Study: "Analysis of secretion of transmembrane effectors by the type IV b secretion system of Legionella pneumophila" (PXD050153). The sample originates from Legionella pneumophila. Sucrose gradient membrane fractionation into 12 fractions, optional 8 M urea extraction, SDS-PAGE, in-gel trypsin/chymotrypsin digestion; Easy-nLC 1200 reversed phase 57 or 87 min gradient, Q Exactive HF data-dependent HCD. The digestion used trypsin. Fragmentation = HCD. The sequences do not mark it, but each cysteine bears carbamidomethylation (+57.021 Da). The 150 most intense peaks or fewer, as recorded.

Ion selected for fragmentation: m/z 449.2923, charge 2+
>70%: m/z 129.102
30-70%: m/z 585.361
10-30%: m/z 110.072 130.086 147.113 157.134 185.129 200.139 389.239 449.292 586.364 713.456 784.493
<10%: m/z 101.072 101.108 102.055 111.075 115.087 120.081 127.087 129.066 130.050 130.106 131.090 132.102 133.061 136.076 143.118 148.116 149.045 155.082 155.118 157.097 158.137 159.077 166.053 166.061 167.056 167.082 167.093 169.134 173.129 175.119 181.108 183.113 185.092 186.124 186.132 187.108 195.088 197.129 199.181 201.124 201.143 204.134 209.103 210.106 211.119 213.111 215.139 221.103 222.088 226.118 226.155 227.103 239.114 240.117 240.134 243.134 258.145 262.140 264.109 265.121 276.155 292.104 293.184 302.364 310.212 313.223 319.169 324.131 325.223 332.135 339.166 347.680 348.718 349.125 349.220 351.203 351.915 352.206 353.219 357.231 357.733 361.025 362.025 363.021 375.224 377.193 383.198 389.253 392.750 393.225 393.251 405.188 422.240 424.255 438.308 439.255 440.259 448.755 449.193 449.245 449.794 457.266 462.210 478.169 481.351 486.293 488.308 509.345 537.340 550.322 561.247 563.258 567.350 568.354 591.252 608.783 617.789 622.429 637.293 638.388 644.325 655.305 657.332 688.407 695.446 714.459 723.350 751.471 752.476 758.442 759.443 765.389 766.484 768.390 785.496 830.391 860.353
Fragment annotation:
147.11,y1
276.16,y2
389.24,y3
488.31,y4
585.36,y5
293.18,y5^2
713.46,y6
357.23,y6^2
784.49,y7
392.75,y7^2
185.13,b2
313.22,b3
509.35,b5
622.43,b6
751.47,b7
129.10,y1-H2O
130.09,y1-NH3
258.15,y2-H2O
567.35,y5-H2O
695.45,y6-H2O
348.72,y6-NH3^2
766.48,y7-H2O
197.13,b4-NH3^2
157.13,a2
481.35,a5
449.29,precursor^2
200.14,int(AK)
215.14,int(LE-CO)
226.16,int(KP)
243.13,int(LE)
310.21,int(PVL)
325.22,int(KPV)
438.31,int(KPVL)
439.26,int(PVLE)
101.11,imm(K)
102.06,imm(E)
130.11,y1-H2O M+1
131.09,y1-NH3 M+1
148.12,y1 M+1
158.14,a2 M+1
186.13,b2 M+1
201.14,int(AK) M+1
349.22,y6-NH3^2 M+1
357.73,y6^2 M+1
393.25,y7^2 M+1
440.26,int(PVLE) M+1
449.79,precursor^2 M+1
568.35,y5-H2O M+1
586.36,y5 M+1
714.46,y6 M+1
752.48,b7 M+1
785.50,y7 M+1
Best candidate: IAKPVLEK (prob. 0.99)
PTMs: none
Explained intensity: 73%
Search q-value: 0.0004
Precursor neutral mass: 896.570 Da